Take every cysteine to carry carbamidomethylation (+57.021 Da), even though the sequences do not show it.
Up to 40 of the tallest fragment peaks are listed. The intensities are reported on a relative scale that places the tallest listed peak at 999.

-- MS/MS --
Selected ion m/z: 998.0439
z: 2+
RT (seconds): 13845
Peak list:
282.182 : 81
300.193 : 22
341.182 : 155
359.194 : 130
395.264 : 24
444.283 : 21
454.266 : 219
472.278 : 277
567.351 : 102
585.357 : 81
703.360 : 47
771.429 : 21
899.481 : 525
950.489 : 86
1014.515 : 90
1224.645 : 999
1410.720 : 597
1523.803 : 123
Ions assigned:
703.360,y6
899.481,y8
1014.515,y9
1224.645,y11
1410.720,y12
1523.803,y13
359.194,b4
472.278,b5
585.357,b6
771.429,b7
341.182,b4-H2O
454.266,b5-H2O
567.351,b6-H2O
444.283,a5
282.182,int SVL-H2O
300.193,int SVL
Suggested sequence: ATSVLIWPIDPVLEADQK
Probability: 90%
Alternative assignments: n/a
PTMs: none
Theoretical neutral mass: 1994.0724 Da
Precursor error: +0.4 ppm
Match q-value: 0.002
Protein match: Chaperone protein (PP_2361, Q88KC9)
Residues: 31-48
Species: Pseudomonas putida
Peptide ends: one end was not made by the enzyme

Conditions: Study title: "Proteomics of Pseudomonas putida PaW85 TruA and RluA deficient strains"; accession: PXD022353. The sample is from Pseudomonas putida KT2440. Sample conditions: strain: PaW85 (KT2440 isogenic); material: whole cells; genotype: wild type; medium: M9 glucose + casamino acids; time: mid-log phase. Proteins were cut into peptides with trypsin. Instrument = LTQ Orbitrap XL.